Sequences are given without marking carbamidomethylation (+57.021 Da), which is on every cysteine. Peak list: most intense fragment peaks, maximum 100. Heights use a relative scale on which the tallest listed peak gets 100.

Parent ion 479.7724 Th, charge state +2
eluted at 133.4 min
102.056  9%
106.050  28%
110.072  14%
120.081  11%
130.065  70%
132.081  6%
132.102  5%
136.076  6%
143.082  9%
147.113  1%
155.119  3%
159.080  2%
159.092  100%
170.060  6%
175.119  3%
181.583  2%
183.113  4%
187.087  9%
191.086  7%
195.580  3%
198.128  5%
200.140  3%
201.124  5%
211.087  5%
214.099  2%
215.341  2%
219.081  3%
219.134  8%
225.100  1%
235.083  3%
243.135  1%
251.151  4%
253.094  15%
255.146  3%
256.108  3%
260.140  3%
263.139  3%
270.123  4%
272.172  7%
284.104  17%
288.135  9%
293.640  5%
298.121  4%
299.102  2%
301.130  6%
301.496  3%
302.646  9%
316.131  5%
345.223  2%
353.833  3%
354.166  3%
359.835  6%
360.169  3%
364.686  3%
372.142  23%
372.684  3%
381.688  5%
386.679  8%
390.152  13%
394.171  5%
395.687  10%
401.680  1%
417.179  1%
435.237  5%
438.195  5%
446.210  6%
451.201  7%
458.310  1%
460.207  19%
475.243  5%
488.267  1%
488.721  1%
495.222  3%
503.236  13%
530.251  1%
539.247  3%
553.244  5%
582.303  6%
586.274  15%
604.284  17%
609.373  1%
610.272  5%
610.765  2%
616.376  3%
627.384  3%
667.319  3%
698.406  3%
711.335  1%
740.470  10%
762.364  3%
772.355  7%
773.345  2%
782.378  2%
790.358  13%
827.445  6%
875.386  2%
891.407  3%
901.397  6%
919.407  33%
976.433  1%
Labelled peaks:
132.102 y_1
627.384 y_5
740.470 y_6
219.081 b_2
488.267 b_4
698.406 b_6
827.445 b_7
243.135 y_2-H2O
609.373 y_5-H2O
191.086 a_2
102.056 Imm-E
Putative peptide: SMLRPLEL
Confidence: moderate
Precursor neutral mass: 957.530 Da

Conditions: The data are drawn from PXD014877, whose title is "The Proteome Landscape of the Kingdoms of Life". Sample details: organism: Gallus gallus; fraction: high-pH fraction 7. Enzyme used for proteolysis: trypsin. The mass spectrometer used was Q Exactive, with HCD as the fragmentation method.